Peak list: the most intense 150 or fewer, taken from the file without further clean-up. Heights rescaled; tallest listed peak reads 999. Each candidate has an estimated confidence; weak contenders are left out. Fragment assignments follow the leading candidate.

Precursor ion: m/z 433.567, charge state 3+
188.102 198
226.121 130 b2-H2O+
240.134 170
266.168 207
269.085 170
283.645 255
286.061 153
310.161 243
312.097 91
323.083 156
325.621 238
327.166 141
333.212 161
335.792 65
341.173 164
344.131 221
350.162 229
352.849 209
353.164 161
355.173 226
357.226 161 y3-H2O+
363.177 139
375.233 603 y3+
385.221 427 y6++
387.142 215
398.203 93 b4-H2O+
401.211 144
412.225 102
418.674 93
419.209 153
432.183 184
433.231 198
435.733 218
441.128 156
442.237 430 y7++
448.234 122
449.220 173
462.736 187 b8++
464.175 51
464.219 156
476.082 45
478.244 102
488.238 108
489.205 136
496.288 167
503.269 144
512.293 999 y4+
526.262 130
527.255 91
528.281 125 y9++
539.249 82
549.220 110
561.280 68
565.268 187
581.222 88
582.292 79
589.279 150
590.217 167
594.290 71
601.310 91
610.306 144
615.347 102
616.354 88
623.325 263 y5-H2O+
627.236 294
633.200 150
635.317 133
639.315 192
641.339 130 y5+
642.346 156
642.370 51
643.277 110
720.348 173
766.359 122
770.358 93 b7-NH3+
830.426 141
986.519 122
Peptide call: DKATNKEHSIR
Certainty: 99%
Could also be: none in contention
PTMs: none | Elemental formula: C53H91N19O19 | Monoisotopic mass: 1297.6739 Da | Matched intensity: 28% | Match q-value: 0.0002 | Observed mass: 1297.679 Da

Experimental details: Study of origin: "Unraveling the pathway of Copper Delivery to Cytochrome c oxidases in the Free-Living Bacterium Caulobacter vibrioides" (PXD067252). Biological source: Caulobacter vibrioides NA1000. Recorded for this sample: strain: NA1000; material: whole cells. The proteins were cleaved with trypsin. Measurements were performed with timsTOF Pro as the instrument.